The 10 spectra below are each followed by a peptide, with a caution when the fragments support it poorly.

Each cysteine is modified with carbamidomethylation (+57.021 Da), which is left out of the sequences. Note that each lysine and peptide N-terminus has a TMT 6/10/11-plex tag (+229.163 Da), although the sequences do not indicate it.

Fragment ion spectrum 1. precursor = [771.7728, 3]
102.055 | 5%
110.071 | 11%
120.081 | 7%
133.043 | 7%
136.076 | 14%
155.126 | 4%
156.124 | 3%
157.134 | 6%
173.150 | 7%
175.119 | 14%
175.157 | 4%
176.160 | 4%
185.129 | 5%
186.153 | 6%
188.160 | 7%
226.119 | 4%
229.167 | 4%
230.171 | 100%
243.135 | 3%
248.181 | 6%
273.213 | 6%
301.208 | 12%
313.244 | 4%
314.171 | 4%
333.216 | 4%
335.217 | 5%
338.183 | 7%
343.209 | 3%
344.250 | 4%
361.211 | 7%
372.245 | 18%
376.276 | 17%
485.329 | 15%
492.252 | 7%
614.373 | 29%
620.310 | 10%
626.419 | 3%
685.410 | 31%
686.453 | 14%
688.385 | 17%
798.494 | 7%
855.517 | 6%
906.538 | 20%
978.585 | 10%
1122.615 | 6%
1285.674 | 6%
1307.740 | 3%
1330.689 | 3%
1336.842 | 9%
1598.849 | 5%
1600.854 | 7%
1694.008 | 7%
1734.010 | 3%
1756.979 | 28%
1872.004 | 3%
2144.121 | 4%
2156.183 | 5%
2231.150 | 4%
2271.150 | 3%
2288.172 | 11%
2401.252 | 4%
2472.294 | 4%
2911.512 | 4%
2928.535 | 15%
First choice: MMQPFNKPSGTFIK
Confidence: 0.90
Molecular formula: C98[13C]12H176N21[15N]3O25S2
Matched intensity: 27%
Matched peaks:
376.276: y1+
978.585: y7+
1694.008: y11+
361.211: b1+
492.252: b2+
620.310: b3+
333.216: a1+
120.081: immonium F
230.171: cleaved tag

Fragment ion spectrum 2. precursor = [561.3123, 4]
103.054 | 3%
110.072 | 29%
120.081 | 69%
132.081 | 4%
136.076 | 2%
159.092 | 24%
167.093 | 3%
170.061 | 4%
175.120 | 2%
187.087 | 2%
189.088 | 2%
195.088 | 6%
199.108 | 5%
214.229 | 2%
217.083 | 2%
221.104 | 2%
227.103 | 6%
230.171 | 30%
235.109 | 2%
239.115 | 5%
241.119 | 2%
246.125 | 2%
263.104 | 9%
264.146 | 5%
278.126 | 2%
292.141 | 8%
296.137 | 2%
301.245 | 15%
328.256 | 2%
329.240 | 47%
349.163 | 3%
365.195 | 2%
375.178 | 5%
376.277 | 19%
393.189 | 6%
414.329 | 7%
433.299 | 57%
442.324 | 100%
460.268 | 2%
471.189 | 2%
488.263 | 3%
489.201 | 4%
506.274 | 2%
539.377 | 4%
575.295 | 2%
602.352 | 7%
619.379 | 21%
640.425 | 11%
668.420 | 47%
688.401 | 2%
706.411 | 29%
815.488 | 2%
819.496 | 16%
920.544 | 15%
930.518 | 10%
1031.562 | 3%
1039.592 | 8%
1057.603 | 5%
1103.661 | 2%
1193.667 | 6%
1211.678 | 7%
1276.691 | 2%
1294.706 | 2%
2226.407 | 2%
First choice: VLPEFDTPGHTLSWGK
Confidence: 0.99
Molecular formula: C99[13C]8H162N22[15N]2O28
Matched intensity: 92%
Matched peaks:
376.277: y1+
433.299: y2+
619.379: y3+
706.411: y4+
819.496: y5+
920.544: y6+
1057.603: y7+
1211.678: y9+
329.240: b1+
442.324: b2+
539.377: b3+
668.420: b4+
815.488: b5+
930.518: b6+
1031.562: b7+
602.352: y3-NH3+
688.401: y4-H2O+
1039.592: y7-H2O+
1193.667: y9-H2O+
1294.706: y10-H2O+
301.245: a1+
414.329: a2+
640.425: a4+
167.093: int GH-CO
189.088: int DT-CO
195.088: int GH
199.108: int TP
217.083: int DT
221.104: int HT-H2O
227.103: int PE
235.109: int FD-CO
239.115: int HT
263.104: int FD
278.126: int GHT-H2O
292.141: int PGH
296.137: int GHT
393.189: int TPGH
489.201: int PEFD
506.274: int PGHTL
110.072: immonium H
120.081: immonium F
159.092: immonium W
230.171: cleaved tag

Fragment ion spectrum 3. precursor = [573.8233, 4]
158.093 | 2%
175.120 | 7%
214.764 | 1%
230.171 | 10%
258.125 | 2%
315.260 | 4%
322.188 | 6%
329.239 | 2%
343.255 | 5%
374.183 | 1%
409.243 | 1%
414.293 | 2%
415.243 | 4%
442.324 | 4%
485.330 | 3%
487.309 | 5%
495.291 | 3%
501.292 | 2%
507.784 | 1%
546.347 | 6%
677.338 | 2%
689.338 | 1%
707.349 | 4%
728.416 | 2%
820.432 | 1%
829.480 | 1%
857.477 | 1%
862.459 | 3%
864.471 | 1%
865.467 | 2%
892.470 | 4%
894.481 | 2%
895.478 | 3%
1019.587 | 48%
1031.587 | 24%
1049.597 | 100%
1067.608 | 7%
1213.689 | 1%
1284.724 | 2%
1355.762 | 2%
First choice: VIPEDGPAAQNPENVKR
Confidence: 0.90
Molecular formula: C94[13C]8H168N26[15N]2O31
Matched intensity: 11%
Matched peaks:
175.120: y1+
1213.689: y8+
1284.724: y9+
1355.762: y10+
329.239: b1+
442.324: b2+
158.093: y1-NH3+
230.171: cleaved tag

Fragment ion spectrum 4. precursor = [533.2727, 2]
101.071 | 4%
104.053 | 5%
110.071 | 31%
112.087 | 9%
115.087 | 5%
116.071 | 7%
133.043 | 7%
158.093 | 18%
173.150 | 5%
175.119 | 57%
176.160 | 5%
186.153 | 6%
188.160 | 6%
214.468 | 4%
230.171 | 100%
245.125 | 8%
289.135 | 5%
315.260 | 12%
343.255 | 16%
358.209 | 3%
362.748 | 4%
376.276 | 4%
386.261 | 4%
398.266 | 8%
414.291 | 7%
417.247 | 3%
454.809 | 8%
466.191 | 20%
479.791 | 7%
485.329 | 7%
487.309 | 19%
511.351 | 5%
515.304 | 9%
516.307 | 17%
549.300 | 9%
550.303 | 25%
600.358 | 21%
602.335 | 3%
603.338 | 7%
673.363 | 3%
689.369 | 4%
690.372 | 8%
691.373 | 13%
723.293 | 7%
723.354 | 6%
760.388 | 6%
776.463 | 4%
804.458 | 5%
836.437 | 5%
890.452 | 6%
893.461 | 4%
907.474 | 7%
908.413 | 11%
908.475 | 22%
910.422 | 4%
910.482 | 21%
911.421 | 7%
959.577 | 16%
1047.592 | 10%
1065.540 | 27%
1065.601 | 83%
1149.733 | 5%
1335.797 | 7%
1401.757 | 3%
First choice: LAADCMR
Confidence: 0.98
Molecular formula: C40[13C]4H77N12[15N]O13S2
Matched intensity: 41%
Matched peaks:
175.119: y1+
466.191: y3+
723.293: y6+
343.255: b1+
414.291: b2+
485.329: b3+
600.358: b4+
760.388: b5+
158.093: y1-NH3+
289.135: y2-NH3+
315.260: a1+
1065.540: parent+
104.053: immonium M
112.087: immonium R-NH3
133.043: immonium C(cam)
230.171: cleaved tag

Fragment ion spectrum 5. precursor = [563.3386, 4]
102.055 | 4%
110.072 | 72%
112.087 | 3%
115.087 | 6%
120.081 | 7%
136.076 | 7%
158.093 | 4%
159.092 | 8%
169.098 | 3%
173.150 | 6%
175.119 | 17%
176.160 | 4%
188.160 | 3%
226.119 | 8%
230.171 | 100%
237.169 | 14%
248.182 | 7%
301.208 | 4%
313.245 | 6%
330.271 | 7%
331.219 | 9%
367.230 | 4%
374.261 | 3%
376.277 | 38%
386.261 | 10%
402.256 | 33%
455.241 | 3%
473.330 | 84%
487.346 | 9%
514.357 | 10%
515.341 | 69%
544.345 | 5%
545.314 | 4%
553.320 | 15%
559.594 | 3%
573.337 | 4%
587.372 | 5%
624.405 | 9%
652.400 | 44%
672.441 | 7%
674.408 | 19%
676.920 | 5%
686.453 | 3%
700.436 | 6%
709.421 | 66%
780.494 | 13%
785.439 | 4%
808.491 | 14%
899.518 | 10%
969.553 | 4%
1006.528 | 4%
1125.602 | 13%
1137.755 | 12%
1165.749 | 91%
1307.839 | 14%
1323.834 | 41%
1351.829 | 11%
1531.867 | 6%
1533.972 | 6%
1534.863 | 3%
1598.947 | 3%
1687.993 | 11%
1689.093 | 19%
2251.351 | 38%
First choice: TALHGVKWPQSNPK
Confidence: 0.99
Molecular formula: C95[13C]12H171N24[15N]3O25
Matched intensity: 75%
Matched peaks:
376.277: y1+
473.330: y2+
237.169: y2++
587.372: y3+
674.408: y4+
899.518: y6+
1598.947: y10+
331.219: b1+
402.256: b2+
515.341: b3+
652.400: b4+
709.421: b5+
808.491: b6+
1165.749: b7+
1351.829: b8+
785.439: y5-NH3+
374.261: a2+
487.346: a3+
624.405: a4+
780.494: a6+
1137.755: a7+
1323.834: a8+
226.119: int PQ
514.357: int GVK
544.345: int KW
700.436: int GVKW
110.072: immonium H
159.092: immonium W
230.171: cleaved tag

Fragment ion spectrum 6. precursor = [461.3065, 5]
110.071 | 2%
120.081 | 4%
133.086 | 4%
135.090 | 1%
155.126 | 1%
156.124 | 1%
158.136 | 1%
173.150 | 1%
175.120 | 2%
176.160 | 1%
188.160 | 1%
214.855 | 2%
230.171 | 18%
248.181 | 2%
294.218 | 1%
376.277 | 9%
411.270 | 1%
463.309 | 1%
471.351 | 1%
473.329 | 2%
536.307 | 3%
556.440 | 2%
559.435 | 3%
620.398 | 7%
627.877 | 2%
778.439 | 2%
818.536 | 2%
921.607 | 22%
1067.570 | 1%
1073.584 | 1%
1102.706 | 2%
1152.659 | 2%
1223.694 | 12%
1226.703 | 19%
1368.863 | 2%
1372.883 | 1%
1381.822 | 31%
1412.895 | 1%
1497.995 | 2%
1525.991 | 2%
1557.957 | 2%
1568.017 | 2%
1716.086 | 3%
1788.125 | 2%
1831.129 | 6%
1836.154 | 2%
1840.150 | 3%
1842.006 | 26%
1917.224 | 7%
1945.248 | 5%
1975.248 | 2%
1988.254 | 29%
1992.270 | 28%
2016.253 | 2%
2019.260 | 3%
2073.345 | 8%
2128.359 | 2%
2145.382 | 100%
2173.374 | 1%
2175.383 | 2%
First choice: KFSFKKPFK
Confidence: 0.90
Molecular formula: C99[13C]20H189N18[15N]5O21
Matched intensity: 11%
Matched peaks:
376.277: y1+
620.398: y3+
1716.086: y8+
294.218: b1++
411.270: b3++
559.435: a1+
120.081: immonium F
230.171: cleaved tag

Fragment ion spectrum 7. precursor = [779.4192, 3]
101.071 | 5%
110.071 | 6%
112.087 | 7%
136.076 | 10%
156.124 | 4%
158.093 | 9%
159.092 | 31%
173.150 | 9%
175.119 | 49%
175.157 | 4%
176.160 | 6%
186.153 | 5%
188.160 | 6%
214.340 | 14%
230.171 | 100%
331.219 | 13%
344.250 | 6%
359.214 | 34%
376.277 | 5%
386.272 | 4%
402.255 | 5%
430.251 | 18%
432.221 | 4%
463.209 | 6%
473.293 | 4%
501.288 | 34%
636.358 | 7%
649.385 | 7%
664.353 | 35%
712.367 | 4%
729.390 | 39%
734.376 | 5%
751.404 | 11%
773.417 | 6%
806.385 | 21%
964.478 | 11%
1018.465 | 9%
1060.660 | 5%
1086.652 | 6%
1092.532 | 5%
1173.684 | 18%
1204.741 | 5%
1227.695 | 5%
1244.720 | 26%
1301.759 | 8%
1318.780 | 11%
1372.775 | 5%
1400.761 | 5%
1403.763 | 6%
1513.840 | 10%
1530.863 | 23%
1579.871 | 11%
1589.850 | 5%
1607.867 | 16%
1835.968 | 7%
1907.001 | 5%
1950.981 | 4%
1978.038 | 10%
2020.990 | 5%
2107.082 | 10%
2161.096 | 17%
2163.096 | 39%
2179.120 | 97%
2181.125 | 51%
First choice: EAAYNWQASKPTVQER
Confidence: 0.99
Molecular formula: C98[13C]8H164N26[15N]2O31
Matched intensity: 56%
Matched peaks:
175.119: y1+
432.221: y3+
729.390: y6+
1086.652: y7+
1173.684: y8+
1244.720: y9+
1372.775: y10+
1835.968: y13+
1907.001: y14+
1978.038: y15+
359.214: b1+
430.251: b2+
501.288: b3+
664.353: b4+
964.478: b6+
1092.532: b7+
1607.867: b10+
158.093: y1-NH3+
712.367: y6-NH3+
1227.695: y9-NH3+
1589.850: b10-H2O+
331.219: a1+
402.255: a2+
473.293: a3+
636.358: a4+
1579.871: a10+
773.417: parent-H2O+++
101.071: immonium Q
112.087: immonium R-NH3
136.076: immonium Y
159.092: immonium W
230.171: cleaved tag

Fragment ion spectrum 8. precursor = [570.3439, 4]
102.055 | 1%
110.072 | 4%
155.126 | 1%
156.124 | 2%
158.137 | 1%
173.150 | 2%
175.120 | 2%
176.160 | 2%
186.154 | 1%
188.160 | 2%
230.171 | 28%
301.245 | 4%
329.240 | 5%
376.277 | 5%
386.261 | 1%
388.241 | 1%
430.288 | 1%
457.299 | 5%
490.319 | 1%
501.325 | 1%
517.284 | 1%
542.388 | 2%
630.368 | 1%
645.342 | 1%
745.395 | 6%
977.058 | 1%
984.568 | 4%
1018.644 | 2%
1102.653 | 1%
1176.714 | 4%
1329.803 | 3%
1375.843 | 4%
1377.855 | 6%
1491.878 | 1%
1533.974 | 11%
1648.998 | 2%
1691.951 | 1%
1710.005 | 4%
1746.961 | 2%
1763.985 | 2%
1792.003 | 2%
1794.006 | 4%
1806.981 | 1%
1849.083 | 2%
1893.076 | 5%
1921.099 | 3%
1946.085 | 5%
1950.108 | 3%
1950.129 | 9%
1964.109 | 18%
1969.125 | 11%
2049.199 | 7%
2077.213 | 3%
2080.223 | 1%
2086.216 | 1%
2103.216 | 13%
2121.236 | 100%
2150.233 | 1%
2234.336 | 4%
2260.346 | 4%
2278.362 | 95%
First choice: VTAEDKGTGNKNK
Confidence: 0.90
Molecular formula: C87[13C]16H176N22[15N]4O30
Matched intensity: 43%
Matched peaks:
376.277: y1+
490.319: y2+
1018.644: y5+
1176.714: y7+
1533.974: y8+
1648.998: y9+
1849.083: y11+
1950.129: y12+
329.240: b1+
430.288: b2+
501.325: b3+
630.368: b4+
745.395: b5+
1102.653: b6+
301.245: a1+
2278.362: parent+
102.055: immonium E
230.171: cleaved tag

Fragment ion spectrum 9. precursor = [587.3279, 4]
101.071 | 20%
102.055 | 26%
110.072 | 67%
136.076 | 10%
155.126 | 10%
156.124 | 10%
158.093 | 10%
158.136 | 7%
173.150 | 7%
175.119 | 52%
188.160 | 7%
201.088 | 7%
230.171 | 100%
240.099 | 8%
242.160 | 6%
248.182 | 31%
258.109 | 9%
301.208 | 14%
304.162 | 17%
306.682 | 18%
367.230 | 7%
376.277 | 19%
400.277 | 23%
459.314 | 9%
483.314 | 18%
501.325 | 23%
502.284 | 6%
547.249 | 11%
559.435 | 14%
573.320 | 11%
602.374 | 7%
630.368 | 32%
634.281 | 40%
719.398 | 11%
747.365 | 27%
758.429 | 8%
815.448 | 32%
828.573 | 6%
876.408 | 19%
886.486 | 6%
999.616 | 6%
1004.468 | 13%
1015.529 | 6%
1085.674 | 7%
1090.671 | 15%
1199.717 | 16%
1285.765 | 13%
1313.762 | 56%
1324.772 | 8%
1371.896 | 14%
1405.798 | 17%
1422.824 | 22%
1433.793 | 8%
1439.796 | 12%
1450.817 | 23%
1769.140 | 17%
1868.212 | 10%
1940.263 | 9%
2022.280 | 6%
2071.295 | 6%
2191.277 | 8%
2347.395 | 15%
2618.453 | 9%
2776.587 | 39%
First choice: QLKQENNHLM[Oxidation]EMK
Confidence: 0.50
Runners-up: QLKQENNHLMEM[Oxidation]K [0.45]
Matched peaks for the first candidate:
376.277: y1+
828.573: b3+
1085.674: b5+
1199.717: b6+
1313.762: b7+
1450.817: b8+
719.398: y4-CH4SO+
1015.529: y6-H2O+
1433.793: b8-NH3+
1285.765: a7+
1422.824: a8+
101.071: immonium Q
102.055: immonium E
110.072: immonium H
230.171: cleaved tag

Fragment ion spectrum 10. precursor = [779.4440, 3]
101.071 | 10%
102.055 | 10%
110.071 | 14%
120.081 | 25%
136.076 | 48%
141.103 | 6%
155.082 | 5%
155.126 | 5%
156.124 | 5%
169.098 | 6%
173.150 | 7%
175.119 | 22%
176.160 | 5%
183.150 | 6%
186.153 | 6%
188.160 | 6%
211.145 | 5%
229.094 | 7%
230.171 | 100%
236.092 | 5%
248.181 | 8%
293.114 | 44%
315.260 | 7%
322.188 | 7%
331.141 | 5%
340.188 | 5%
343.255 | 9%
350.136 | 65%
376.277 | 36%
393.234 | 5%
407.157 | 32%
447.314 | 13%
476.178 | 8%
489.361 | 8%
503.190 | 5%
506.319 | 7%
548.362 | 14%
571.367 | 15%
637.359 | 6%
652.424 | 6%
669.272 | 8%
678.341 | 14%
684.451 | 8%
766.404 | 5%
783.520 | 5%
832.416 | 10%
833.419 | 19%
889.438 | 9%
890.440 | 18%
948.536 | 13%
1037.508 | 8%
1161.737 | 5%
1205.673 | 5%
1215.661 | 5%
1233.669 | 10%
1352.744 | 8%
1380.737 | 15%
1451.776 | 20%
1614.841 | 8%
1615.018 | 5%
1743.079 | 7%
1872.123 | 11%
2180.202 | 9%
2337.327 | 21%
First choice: LLDLVQQSCNYKQLR
Confidence: 0.90
Molecular formula: C97[13C]8H176N26[15N]2O29S
Matched intensity: 26%
Matched peaks:
175.119: y1+
343.255: b1+
571.367: b3+
684.451: b4+
783.520: b5+
315.260: a1+
101.071: immonium Q
136.076: immonium Y
230.171: cleaved tag

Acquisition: The analysed material came from Homo sapiens. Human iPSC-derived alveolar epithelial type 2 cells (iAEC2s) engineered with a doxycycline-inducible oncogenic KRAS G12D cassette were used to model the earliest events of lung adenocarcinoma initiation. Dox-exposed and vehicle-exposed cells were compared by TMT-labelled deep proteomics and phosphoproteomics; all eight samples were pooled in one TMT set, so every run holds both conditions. Digestion was done with trypsin. Spectra from Q Exactive HF-X. Peaks come from MaxQuant's processed lists, in which most multiply charged fragments are given as 1+.